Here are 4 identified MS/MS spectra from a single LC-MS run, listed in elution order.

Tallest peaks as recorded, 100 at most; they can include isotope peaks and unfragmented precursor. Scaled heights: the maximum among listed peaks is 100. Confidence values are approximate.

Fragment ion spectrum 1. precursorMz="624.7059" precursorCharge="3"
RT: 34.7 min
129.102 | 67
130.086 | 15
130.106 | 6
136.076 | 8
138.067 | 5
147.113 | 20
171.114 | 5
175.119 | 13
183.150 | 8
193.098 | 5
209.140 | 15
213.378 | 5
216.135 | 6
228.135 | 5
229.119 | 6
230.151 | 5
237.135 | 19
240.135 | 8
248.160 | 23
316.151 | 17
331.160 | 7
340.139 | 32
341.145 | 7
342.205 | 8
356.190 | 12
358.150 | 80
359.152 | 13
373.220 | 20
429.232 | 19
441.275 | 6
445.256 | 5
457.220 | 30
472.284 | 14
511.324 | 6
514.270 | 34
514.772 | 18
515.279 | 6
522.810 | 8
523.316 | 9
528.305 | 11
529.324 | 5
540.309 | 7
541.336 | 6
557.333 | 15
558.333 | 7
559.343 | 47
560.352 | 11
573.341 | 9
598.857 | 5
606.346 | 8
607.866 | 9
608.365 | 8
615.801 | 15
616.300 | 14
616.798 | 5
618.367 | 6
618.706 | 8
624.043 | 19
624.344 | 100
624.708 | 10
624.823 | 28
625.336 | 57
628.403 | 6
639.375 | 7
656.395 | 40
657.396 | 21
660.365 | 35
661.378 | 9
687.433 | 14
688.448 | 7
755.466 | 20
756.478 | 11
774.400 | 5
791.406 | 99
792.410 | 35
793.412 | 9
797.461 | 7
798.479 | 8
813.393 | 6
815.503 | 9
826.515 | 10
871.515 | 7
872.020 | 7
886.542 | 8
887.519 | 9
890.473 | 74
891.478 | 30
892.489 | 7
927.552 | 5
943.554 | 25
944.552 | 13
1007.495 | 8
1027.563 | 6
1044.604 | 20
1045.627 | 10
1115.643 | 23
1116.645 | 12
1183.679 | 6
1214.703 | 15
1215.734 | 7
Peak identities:
129.10,y1-H2O
559.34,y5
656.40,b6
943.55,y9
1115.64,y11
248.16,y2
657.40,b6 M+1
1044.60,y10
147.11,y1
755.47,b7
429.23,internal SDIL
624.04,precursor+++
316.15,internal SDI
557.33,b5
1214.70,y12
130.09,y1-NH3
472.28,y9++
687.43,y6
944.55,y9 M+1
1116.65,y11 M+1
528.31,b11++
826.52,b8
815.50,y7
607.87,y12++
523.32,y10++ M+1
798.48,y7-NH3
342.21,internal DIL
522.81,y10++
608.37,y12++ M+1
886.54,y8
618.71,precursor-NH3+++ M+1
871.52,y17++
639.38,b6-NH3
540.31,b5-NH3
558.33,b5 M+1
331.16,b3
872.02,y17++ M+1
1027.56,y10-NH3
541.34,y5-H2O
216.14,b2
628.40,a6
618.37,precursor-NH3+++
130.11,y1-H2O M+1
1183.68,b12
927.55,b9
230.15,y2-H2O
598.86,y12-H2O++
Candidate peptides:
1. KSDILVVATGAQKPTITK picked at isotope +2 (secure, 99%)
Protein: Glutamyl-tRNA reductase (hemA, A0A1H4LGZ5) | Neutral mass: 1871.096 Da (M+2 peak) | Order not fixed by the main ion series: P14-I16

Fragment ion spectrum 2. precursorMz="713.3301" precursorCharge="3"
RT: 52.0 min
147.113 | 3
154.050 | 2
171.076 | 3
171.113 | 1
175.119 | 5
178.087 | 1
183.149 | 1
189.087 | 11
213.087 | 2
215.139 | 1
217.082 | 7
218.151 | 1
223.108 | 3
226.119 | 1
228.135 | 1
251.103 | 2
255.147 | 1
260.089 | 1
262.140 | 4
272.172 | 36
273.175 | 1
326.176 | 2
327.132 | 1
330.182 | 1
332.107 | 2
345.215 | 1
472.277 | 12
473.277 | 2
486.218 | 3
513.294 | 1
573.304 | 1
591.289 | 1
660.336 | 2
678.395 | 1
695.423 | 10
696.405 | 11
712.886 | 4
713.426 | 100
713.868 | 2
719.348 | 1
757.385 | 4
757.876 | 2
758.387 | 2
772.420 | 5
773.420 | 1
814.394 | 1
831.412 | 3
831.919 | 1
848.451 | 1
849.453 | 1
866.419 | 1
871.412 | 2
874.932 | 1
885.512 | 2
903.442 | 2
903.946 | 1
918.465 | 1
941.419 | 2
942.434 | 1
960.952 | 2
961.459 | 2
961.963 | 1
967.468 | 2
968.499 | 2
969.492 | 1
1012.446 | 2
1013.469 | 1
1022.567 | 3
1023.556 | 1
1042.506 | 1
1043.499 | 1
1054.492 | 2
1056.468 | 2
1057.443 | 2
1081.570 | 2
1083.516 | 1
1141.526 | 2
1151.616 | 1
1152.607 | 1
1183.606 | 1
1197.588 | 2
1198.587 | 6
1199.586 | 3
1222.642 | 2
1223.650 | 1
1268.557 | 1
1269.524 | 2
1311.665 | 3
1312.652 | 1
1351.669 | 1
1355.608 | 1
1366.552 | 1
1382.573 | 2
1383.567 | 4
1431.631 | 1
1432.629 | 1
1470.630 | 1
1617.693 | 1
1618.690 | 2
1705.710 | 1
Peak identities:
472.28,y4
189.09,a2
217.08,b2
772.42,y8
262.14,y2
831.41,y15++
147.11,y1
1022.57,y10
960.95,y18++
757.88,y14++
903.44,y17++
885.51,y9
473.28,y4 M+1
332.11,b3
961.46,y18++ M+1
1222.64,y12
1151.62,y11
773.42,y8 M+1
866.42,y16-NH3++
831.92,y15++ M+1
903.95,y17++ M+1
1351.67,y13
961.96,y18++ M+2
260.09,internal DGS
1223.65,y12 M+1
228.14,internal LGG
874.93,y16++
Candidate peptides:
1. SEDGSFYEAEHLGGSVPIDK picked at isotope +1 (secure, 99%)
Neutral mass: 2136.968 Da (M+1 peak) | Order not fixed by the main ion series: S1-E2, G13-V16, P17-I18

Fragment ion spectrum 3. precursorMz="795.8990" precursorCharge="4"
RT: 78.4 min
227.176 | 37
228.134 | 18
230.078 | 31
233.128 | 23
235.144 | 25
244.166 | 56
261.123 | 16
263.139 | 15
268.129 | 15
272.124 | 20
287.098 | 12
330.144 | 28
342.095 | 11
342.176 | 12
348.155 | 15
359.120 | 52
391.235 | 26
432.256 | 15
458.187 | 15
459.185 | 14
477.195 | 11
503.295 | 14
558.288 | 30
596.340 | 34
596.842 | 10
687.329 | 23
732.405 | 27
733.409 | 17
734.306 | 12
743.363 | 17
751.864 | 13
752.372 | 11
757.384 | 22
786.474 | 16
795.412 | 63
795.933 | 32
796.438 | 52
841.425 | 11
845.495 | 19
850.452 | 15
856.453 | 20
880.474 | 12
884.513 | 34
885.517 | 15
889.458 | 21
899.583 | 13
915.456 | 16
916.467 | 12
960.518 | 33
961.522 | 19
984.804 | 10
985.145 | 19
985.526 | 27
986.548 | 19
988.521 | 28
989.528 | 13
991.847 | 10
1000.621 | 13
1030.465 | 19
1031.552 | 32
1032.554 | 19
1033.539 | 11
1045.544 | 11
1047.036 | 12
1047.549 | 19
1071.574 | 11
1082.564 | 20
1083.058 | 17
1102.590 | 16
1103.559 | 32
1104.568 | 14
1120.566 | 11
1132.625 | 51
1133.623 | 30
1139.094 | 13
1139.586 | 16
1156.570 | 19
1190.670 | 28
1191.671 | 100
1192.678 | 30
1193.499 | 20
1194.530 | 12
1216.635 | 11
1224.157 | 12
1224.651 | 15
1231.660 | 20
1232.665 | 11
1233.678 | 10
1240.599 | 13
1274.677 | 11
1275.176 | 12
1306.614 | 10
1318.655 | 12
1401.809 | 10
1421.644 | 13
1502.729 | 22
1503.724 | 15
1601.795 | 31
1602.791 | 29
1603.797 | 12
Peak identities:
244.17,y2
960.52,y8
1103.56,b9
1031.55,y9
1601.80,b14
1602.79,b14 M+1
988.52,b8
330.14,internal PYS-H2O
732.41,y6
391.24,y3
235.14,a2
1502.73,b13
889.46,b7
272.12,internal GDV
1032.55,y9 M+1
961.52,y8 M+1
845.50,y7
733.41,y6 M+1
1102.59,y10
1503.72,b13 M+1
348.16,internal PYS
263.14,b2
1104.57,b9 M+1
989.53,b8 M+1
751.86,b13++
1318.66,y12
1603.80,b14 M+2
287.10,internal NGD
342.18,internal INN
752.37,b13++ M+1
1216.64,b10
477.20,internal PYSE
Candidate peptides:
1. VYTFQHLVDLNGDVPYSEAADINNLFPK picked at isotope +1 (secure, 99%)
Neutral mass: 3179.567 Da (M+1 peak) | Order not fixed by the main ion series: V1-Y2, T3-L7, N11-D13, P15-Y16, S17-E18, N23-L25, P27-K28

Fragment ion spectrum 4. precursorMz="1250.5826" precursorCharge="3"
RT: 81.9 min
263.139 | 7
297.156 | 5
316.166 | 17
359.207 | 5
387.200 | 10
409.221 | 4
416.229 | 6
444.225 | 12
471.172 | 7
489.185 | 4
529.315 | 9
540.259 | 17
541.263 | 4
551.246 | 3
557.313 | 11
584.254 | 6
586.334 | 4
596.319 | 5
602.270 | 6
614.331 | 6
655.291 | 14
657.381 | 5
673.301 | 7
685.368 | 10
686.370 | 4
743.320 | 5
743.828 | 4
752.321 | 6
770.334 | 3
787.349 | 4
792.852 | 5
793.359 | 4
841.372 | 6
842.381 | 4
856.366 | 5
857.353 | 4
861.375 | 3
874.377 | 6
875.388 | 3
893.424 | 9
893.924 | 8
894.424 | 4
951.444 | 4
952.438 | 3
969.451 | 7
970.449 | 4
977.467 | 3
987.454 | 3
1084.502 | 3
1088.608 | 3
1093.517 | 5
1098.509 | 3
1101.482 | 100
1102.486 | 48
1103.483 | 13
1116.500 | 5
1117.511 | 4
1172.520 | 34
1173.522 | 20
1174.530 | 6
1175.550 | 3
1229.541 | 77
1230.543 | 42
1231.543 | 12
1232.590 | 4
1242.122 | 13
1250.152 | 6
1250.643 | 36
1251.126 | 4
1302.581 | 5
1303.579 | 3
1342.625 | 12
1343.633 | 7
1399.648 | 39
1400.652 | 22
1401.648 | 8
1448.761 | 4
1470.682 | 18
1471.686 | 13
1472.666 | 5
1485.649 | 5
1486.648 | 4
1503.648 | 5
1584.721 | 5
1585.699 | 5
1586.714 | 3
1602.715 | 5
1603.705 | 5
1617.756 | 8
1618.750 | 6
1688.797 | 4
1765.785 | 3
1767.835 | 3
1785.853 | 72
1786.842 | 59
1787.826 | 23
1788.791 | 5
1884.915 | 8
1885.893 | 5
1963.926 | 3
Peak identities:
1101.48,y8
1229.54,y10
1785.85,y16
1786.84,y16 M+1
1102.49,y8 M+1
1230.54,y10 M+1
1399.65,y12
1172.52,y9
1400.65,y12 M+1
1173.52,y9 M+1
1470.68,y13
540.26,y4
316.17,internal PAF
655.29,y5
1471.69,y13 M+1
1103.48,y8 M+2
1342.63,y11
444.23,internal PAFAG
1231.54,y10 M+2
557.31,internal PAFAGL
387.20,internal PAFA
893.42,y16++
1401.65,y12 M+2
893.92,y16++ M+1
1617.76,y14
1884.92,y17
673.30,b6
263.14,internal VY
1343.63,y11 M+1
471.17,b4-H2O
969.45,b9-H2O
584.25,b5-H2O
841.37,y6
602.27,b5
1174.53,y9 M+2
1618.75,y14 M+1
874.38,b8
856.37,b8-H2O
1585.70,b15-NH3
1602.72,b15
1116.50,b10
1302.58,b12
1584.72,b15-H2O
1485.65,b14-H2O
1603.71,b15 M+1
1503.65,b14
857.35,b8-NH3
489.19,b4
787.35,b7
409.22,y3
1486.65,b14-H2O M+1
1117.51,b10 M+1
541.26,y4 M+1
970.45,b9-H2O M+1
1688.80,y15
894.42,y16++ M+2
842.38,y6 M+1
1303.58,b12 M+1
1098.51,b10-H2O
551.25,y8++
875.39,b8 M+1
770.33,b7-NH3
1586.71,b15-NH3 M+1
1767.84,y16-H2O
987.45,b9
1765.79,b16
1963.93,b18
Candidate peptides:
1. ETEELANSIEGENSVYVVPAFAGLGAPYWDMYAR picked at isotope +1 (secure, 99%)
Neutral mass: 3748.726 Da (M+1 peak) | Order not fixed by the main ion series: E1-E4, G11-E12, N13-S14, P27-Y28, Y32-R34

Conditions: The biological source of the sample is Maribacter sp. MAR_2009_72. The study asks how particle-associated Maribacter strains degrade laminarin without a canonical polysaccharide utilization locus. Maribacter sp. MAR_2009_72 was grown on limiting casamino acids alone or with added laminarin, glucose or galactose, in triplicate cultures, and whole-cell proteomes were compared. Experimental condition: strain: MAR_2009_72 (DSM 29384); material: cells; medium: HaHa_100V with 0.3 g/L casamino acids; treatment: galactose; dose: 2 g/L; time: harvest at OD600 0.25. Cleaved with trypsin. Mass spectrometer Q Exactive HF, fragmentation HCD.